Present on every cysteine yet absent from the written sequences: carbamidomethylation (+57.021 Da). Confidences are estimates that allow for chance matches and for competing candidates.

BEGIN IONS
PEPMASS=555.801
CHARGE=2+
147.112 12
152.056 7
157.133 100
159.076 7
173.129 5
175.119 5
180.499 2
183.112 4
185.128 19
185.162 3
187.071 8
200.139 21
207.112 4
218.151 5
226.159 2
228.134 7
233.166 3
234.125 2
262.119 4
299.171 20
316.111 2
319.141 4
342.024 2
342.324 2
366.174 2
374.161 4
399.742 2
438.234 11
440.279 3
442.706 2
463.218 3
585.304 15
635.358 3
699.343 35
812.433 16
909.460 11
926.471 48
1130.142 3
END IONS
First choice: AININFGYAK - 0.99
Modifications: none
Elemental formula: C52H79N13O14
Calculated mass: 1109.5869 Da
Explained intensity: 78%
Source protein: Probable glutamine--tRNA ligase (qars-1, O62431)
Position in protein: 289-298
Taxon: Caenorhabditis elegans
Precursor neutral mass: 1109.587 Da
Labelled peaks: 147.112 = y(1); 157.133 = a(2); 185.128 = b(2); 200.139 = y(2)-18; 218.151 = y(2); 228.134 = internal IN; 234.125 = internal NF-28; 262.119 = internal NF; 299.171 = b(3); 319.141 = internal NFG; 438.234 = y(4); 585.304 = y(5); 699.343 = y(6); 812.433 = y(7); 926.471 = y(8)

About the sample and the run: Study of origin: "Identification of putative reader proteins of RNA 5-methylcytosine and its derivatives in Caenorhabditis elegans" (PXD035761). The sample material stems from Caenorhabditis elegans. Digestion: trypsin. Tandem mass spectra were obtained on Q Exactive. Note that fragments of known charge are reported as if singly charged.